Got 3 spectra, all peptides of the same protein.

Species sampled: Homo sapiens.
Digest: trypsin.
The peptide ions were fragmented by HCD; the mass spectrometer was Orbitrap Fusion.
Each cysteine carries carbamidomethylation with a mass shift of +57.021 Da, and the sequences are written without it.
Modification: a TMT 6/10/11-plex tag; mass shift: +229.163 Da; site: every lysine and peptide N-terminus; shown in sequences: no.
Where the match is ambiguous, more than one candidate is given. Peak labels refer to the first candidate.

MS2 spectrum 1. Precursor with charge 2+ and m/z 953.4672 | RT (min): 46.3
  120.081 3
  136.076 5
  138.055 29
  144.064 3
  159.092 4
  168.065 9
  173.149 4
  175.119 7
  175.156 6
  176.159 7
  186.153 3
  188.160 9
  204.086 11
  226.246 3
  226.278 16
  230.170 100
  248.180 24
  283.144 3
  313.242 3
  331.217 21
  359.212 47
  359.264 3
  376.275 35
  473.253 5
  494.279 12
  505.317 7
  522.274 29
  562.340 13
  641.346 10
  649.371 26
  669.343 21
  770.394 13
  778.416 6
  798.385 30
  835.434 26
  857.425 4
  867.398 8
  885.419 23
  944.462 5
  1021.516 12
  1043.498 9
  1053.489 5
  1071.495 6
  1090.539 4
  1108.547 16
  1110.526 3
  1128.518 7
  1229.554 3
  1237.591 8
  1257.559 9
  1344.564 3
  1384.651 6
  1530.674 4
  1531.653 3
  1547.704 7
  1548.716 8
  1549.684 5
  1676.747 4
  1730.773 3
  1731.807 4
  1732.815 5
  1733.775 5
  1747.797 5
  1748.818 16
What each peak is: {"230.170": "intact tag", "359.212": "b1", "376.275": "y1", "798.385": "b4", "522.274": "b2", "835.434": "y6", "649.371": "y4", "885.419": "b5", "331.217": "a1", "669.343": "b3", "1108.547": "y8", "562.340": "y3", "770.394": "a4", "1021.516": "y7", "494.279": "a2", "641.346": "a3", "1043.498": "a6", "1257.559": "b8", "1237.591": "y9", "1128.518": "b7", "505.317": "y2", "1384.651": "y10", "1071.495": "b6", "778.416": "y5", "1053.489": "b6-H2O", "136.076": "imm. Y", "944.462": "parent-H2O²⁺", "857.425": "a5", "159.092": "imm. W", "1090.539": "y8-H2O", "120.081": "imm. F"}
Candidates, best first:
1) EYFESWGESGEK 99%

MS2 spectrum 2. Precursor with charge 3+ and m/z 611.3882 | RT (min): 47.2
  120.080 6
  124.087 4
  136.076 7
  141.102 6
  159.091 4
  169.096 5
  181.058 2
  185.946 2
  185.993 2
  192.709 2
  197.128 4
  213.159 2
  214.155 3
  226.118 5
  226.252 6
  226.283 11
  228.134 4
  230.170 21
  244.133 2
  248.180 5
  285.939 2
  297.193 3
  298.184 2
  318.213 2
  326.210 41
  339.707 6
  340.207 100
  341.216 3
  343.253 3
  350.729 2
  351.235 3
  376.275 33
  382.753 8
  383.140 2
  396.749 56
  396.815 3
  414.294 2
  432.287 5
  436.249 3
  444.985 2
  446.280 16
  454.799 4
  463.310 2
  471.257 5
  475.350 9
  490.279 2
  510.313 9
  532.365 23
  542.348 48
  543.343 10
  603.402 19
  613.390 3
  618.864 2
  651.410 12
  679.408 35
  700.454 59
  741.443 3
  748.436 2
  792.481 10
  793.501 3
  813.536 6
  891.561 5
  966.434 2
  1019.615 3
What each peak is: {"340.207": "b5²⁺", "700.454": "y5", "396.749": "b6²⁺", "542.348": "b4", "679.408": "b5", "376.275": "y1", "532.365": "y3", "230.170": "intact tag", "603.402": "y4", "446.280": "b7²⁺", "651.410": "a5", "510.313": "b8²⁺", "813.536": "y6", "141.102": "internal PA-CO", "891.561": "b7", "226.118": "internal PAG", "169.096": "internal PA", "228.134": "internal VQ", "343.253": "b1", "341.216": "internal LVQ", "1019.615": "b8", "350.729": "y5²⁺", "213.159": "internal LV", "414.294": "b2"}
Candidates, best first:
1) LAAGHLVQLPAGVK 99%

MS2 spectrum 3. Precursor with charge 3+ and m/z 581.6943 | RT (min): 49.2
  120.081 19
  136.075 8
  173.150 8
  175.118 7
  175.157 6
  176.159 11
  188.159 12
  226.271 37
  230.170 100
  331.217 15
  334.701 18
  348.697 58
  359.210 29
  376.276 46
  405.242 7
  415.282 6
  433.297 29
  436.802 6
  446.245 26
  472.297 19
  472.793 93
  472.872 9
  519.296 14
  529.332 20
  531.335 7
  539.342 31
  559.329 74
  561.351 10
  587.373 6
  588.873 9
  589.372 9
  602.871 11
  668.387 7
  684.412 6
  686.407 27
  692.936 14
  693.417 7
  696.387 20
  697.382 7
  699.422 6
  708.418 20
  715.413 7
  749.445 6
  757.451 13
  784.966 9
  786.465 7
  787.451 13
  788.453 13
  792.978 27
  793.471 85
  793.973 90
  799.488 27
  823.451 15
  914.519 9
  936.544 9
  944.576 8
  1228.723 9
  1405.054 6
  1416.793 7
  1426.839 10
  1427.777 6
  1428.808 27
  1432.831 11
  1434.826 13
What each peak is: {"230.170": "intact tag", "472.793": "b4²⁺", "376.276": "y1", "539.342": "y2", "359.210": "b1", "799.488": "y4", "686.407": "y3", "529.332": "b5²⁺", "120.081": "imm. F", "472.297": "b2", "331.217": "a1", "692.936": "y7²⁺", "602.871": "b6²⁺", "914.519": "y5", "136.075": "imm. Y", "944.576": "b4", "684.412": "b7²⁺", "415.282": "b3²⁺"}
Candidates, best first:
1) EIKDIFYK 99%

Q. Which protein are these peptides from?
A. Lanosterol 14-alpha demethylase (CYP51A1, Q16850).

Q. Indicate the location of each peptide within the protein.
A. LAAGHLVQLPAGVK (52-65), EYFESWGESGEK (187-198), EIKDIFYK (265-272).

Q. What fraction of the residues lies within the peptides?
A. A total of 34 of 509 residues (7%).